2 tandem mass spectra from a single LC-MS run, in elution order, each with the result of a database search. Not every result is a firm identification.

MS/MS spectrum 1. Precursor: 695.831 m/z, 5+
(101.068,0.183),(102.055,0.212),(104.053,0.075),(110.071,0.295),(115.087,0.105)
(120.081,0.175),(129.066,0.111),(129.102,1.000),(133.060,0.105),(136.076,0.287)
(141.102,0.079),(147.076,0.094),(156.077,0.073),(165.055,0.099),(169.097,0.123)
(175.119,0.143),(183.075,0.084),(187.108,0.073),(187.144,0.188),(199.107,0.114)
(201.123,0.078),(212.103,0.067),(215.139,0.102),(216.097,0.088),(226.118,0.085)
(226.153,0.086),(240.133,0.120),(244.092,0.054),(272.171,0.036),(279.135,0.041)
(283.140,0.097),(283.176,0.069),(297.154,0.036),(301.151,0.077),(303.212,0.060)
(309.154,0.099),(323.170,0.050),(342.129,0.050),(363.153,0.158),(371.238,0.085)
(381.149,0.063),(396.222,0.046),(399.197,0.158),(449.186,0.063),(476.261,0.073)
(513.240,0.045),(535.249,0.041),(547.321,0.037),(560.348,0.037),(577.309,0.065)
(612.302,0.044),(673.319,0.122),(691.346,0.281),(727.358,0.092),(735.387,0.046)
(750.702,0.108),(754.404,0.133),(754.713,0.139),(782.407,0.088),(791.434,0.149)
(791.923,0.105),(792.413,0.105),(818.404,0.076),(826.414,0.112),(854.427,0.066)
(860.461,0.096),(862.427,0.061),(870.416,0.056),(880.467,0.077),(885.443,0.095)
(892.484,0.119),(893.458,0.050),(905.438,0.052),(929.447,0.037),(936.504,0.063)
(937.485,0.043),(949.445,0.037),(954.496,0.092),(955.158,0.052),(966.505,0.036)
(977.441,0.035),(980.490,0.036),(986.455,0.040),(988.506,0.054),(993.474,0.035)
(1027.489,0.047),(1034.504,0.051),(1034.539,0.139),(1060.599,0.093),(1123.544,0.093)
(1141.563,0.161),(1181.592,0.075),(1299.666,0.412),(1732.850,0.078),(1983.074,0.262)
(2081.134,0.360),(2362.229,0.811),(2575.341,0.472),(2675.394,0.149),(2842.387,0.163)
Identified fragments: nothing assigned
Rank 1: no peptide assigned

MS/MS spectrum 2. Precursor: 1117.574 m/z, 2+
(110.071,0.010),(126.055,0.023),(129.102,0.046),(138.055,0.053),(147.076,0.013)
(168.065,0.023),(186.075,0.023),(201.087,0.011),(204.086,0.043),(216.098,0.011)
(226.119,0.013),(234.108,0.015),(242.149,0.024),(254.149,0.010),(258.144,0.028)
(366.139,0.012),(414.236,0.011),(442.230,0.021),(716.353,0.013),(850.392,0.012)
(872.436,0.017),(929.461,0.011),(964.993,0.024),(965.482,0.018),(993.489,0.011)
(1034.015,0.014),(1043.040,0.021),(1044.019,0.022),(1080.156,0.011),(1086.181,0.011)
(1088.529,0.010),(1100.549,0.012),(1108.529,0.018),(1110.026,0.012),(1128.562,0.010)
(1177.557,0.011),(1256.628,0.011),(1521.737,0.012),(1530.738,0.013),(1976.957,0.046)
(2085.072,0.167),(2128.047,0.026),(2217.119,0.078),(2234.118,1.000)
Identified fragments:
  850.392 y8
  1521.737 y14
  242.149 b3
  442.230 b5
  964.993 b19^2+
  2085.072 b21
  1043.040 b21^2+
  1088.529 y10-H2O
  2234.118 precursor
Rank 1: GALAEISASKEAQKEKDTAGVM
Match probability: 90%

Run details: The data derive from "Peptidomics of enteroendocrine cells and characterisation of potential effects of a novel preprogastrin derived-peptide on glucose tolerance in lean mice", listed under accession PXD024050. Sample species: Mus musculus. These are peptides measured without any protease digest. Spectra from Q Exactive.